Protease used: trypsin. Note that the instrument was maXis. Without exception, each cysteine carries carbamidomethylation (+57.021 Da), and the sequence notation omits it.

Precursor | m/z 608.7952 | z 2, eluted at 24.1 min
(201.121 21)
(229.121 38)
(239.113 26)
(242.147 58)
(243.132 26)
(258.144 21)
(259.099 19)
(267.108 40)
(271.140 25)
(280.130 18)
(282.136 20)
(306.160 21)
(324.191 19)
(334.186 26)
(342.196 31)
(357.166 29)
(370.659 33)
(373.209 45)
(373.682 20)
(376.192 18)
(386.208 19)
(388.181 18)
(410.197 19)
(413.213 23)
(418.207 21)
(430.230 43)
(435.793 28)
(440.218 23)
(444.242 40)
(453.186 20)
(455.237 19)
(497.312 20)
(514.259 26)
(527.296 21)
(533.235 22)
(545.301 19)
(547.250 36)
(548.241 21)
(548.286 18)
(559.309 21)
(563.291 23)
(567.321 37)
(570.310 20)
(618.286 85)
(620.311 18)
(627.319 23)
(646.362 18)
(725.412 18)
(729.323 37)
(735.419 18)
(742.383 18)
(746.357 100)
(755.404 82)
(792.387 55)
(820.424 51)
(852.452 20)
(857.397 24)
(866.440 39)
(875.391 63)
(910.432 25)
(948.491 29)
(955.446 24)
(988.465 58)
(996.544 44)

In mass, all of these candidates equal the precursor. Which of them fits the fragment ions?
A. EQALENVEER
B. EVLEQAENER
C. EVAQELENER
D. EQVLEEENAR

B = EVLEQAENER.

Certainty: 99%
Explained peaks: 418.207 [y3], 547.250 [y4], 618.286 [y5], 746.357 [y6], 373.682 [y6^2], 875.391 [y7], 988.465 [y8], 229.121 [b2], 342.196 [b3], 729.323 [y6-NH3], 324.191 [b3-H2O], 201.121 [a2]